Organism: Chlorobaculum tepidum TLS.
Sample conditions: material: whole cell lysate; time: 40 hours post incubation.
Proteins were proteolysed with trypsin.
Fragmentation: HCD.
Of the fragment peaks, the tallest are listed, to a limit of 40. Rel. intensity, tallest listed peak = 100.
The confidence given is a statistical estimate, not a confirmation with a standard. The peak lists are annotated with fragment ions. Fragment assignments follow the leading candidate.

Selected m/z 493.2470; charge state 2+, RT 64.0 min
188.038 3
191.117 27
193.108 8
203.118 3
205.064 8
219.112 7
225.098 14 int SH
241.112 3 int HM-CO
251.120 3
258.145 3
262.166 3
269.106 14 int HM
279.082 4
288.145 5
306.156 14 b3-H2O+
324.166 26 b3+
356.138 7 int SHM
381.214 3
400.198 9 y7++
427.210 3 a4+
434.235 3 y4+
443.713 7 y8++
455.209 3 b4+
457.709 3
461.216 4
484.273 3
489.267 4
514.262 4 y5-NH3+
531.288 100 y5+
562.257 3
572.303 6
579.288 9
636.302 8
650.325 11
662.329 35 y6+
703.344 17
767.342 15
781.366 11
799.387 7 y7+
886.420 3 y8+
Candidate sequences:
1. VSHMPGTTR	0.99
PTMs: none
Elemental formula: C40H68N14O13S
Calculated monoisotopic mass: 984.4811 Da
Precursor error: -1.7 ppm
Matched intensity: 60%
Protein: tRNA modification GTPase MnmE (mnmE, Q8KAS1)
Observed mass: 984.479 Da
Stretches of unproven order: G6-R9